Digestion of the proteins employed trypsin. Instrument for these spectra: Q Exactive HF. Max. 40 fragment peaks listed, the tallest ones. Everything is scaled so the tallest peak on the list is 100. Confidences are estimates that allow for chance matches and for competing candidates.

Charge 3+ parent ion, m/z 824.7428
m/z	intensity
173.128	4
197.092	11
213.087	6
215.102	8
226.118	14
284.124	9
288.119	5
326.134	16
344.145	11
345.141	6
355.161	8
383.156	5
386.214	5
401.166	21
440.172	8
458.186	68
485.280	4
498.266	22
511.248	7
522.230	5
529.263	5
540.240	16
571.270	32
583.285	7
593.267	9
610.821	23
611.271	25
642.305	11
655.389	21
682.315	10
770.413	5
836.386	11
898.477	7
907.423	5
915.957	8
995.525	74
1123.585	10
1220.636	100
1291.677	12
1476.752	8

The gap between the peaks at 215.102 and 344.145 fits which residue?
The residue matching the gap of 129.043 is glutamate (E), residue mass 129.043.

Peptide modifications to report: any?
The answer is yes: acetylation on the N-terminus.

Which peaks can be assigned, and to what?
y14	1220.636
y11	995.525
b5	458.186
b6	571.270
y14 2+	610.821
y11 2+	498.266
b4	401.166
y7	655.389
b3-H2O	326.134
APG internal	226.118
y15	1291.677
b3	344.145
b7	642.305
b2-H2O	197.092
y13	1123.585
APD internal	284.124
y18	1476.752
APDA internal	355.161
b2	215.102
b5-H2O	440.172
y22 2+	915.957
y10	898.477
PGADGI internal	511.248
PD internal	213.087
TEGG internal	345.141
b4-H2O	383.156
TEG internal	288.119
y4	386.214
y8	770.413
y5	485.280

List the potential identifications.
[Acetyl]-ATEGGLAPDAAGGAAPGAPGADGIVGGPR
Estimated confidence: very strong